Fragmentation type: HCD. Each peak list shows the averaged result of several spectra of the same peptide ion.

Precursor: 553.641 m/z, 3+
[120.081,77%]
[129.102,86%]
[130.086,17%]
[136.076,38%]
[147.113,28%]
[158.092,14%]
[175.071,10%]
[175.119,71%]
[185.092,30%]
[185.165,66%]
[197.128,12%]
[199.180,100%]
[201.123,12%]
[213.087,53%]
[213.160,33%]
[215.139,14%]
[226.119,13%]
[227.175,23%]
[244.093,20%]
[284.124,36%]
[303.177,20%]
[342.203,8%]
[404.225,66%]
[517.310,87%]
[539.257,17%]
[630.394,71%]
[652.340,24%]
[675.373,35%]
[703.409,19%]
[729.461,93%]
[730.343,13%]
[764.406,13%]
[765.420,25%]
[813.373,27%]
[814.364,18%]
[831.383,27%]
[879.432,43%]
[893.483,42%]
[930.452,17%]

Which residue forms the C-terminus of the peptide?
Arginine [R].

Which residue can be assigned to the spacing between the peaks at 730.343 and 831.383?
Taking the difference yields 101.040, in agreement with threonine (T), residue mass 101.048.

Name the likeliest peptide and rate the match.
  DSGKLDNTVVIITAGR (confidence 99%)

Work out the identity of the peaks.
158.092 -> y1-NH3; 175.071 -> a2; 175.119 -> y1; 303.177 -> y3; 404.225 -> y4; 517.310 -> y5; 630.394 -> y6; 729.461 -> y7; 730.343 -> b7; 813.373 -> b8-H2O; 814.364 -> b8-NH3; 831.383 -> b8; 930.452 -> b9

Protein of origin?
Inner membrane protein YejM (yejM, P0AD27), residues 436 to 451.

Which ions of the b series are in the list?
b7, b8 and b9.